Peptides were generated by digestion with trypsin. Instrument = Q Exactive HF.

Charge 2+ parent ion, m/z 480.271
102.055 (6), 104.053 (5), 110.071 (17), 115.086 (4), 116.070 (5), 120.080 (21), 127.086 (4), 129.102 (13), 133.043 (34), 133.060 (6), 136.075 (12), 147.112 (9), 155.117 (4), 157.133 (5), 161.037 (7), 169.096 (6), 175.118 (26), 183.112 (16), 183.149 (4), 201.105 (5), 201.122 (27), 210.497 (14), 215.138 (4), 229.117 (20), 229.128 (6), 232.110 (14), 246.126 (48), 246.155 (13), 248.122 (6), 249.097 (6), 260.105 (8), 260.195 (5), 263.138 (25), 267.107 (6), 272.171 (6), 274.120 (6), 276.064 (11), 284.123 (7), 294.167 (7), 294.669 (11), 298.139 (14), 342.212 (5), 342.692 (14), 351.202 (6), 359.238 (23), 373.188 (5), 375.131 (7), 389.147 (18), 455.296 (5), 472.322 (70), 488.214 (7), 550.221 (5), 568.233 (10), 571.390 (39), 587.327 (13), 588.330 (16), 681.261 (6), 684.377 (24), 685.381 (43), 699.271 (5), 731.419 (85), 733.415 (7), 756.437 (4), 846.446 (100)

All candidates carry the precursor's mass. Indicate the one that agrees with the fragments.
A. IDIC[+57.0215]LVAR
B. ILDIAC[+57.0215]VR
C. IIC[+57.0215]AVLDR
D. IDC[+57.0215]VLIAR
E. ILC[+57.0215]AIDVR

D, i.e. IDC[+57.0215]VLIAR.

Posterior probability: 99%
Matched peaks:
y1: 175.118
y2: 246.155
y3: 359.238
y4: 472.322
y5: 571.390
y6: 731.419
y7: 846.446
b2: 229.117
b3: 389.147
b4: 488.214
y2-NH3: 229.128
y3-NH3: 342.212
y4-NH3: 455.296
a2: 201.122
C[+57.0215]V-CO internal: 232.110
C[+57.0215]V internal: 260.105
DC[+57.0215] internal: 276.064
C[+57.0215]VL internal: 373.188
DC[+57.0215]V internal: 375.131
immonium C(cam): 133.043